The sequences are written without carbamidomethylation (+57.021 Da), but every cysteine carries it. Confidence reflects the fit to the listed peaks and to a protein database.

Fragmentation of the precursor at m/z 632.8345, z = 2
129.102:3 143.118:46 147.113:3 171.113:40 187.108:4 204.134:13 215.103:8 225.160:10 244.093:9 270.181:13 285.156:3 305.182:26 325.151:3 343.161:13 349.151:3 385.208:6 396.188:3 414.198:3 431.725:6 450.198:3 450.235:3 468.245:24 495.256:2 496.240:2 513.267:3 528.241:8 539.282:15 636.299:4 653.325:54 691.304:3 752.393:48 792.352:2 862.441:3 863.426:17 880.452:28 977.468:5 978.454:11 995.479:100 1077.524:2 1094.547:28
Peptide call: GLVDQVNAYTGK, probability 0.90
Modifications: none; Explained intensity: 94%; Bonds covered: 10 of 11; Order not shown by the fragments: G1-L2
Peak identities: 995.479 y(9) | 653.325 y(6) | 752.393 y(7) | 143.118 a(2) | 171.113 b(2) | 1094.547 y(10) | 880.452 y(8) | 305.182 y(3) | 468.245 y(4) | 863.426 y(8)-17 | 539.282 y(5) | 204.134 y(2) | 343.161 internal-VDQ | 270.181 b(3) | 978.454 y(9)-17 | 244.093 internal-DQ | 215.103 internal-VD | 431.725 y(8)-18^2 | 385.208 b(4) | 977.468 y(9)-18 | 636.299 y(6)-17 | 187.108 y(2)-17 | 513.267 b(5) | 862.441 y(8)-18 | 147.113 y(1) | 129.102 y(1)-18 | 450.235 y(4)-18 | 349.151 internal-NAY | 285.156 internal-VNA | 450.198 internal-NAYT | 496.240 b(5)-17 | 1077.524 y(10)-17 | 495.256 b(5)-18

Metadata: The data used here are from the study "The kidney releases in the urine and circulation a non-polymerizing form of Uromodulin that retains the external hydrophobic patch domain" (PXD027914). The study asks whether a non-polymerizing form of uromodulin that keeps the external hydrophobic patch (THP+EHP) exists in urine and serum. Uromodulin was immunoprecipitated from human urine (after removing polymerizing THP) or from serum and digested with trypsin or chymotrypsin to map its C terminus by LC-MS/MS with different fragmentation modes. Digest: trypsin. These are HCD spectra.